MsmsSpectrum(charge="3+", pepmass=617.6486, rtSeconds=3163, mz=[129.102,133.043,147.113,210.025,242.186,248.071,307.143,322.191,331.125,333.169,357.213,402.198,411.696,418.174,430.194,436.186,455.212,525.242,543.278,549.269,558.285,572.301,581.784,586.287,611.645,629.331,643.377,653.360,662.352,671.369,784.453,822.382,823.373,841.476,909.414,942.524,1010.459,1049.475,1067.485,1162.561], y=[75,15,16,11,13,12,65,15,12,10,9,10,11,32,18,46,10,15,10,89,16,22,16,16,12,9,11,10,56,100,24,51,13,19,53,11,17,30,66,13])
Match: LKDTGGVLGTSC(cam)ILEC(cam)K
ID confidence: 99%
PTMs: carbamidomethylation on C12 and carbamidomethylation on C16
Molecular formula: C77H135N21O27S2
Monoisotopic mass: 1849.9278 Da
Mass error: -2.1 ppm
Bonds covered: 13 of 16
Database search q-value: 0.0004
Protein match: Titin (Ttn, A2ASS6)
Location: 6694-6710
Protein's organism: Mus musculus
Order not fixed by the main ion series: L1-K2, T4-G6
Interpreted peaks:
ion	m/z
y(1)	147.113
y(2)	307.143
y(3)	436.186
y(4)	549.269
y(5)	662.352
y(6)	822.382
y(6)²⁺	411.696
y(7)	909.414
y(7)²⁺	455.212
y(8)	1010.459
y(9)	1067.485
b(2)	242.186
b(3)	357.213
b(6)	572.301
b(7)	671.369
b(8)	784.453
b(9)	841.476
b(10)	942.524
y(1)-H2O	129.102
y(3)-H2O	418.174
y(9)-H2O	1049.475
y(9)-H2O²⁺	525.242
y(10)-H2O	1162.561
y(10)-H2O²⁺	581.784
b(7)-H2O	653.360
b(12)-H2O²⁺	586.287
a(7)	643.377
p-H2O³⁺	611.645
internal SC(cam)	248.071
internal DTGG	331.125
internal KDTG	402.198
immonium C(cam)	133.043

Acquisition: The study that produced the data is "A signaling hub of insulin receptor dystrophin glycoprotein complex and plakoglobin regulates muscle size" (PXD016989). The sample comes from Mus musculus. Conditions of this sample: extract: anion exchange (Resource Q) protein complex fraction, SDS-PAGE lane in-gel digest. Proteins were digested with trypsin. Instrument and fragmentation method: Q Exactive, HCD.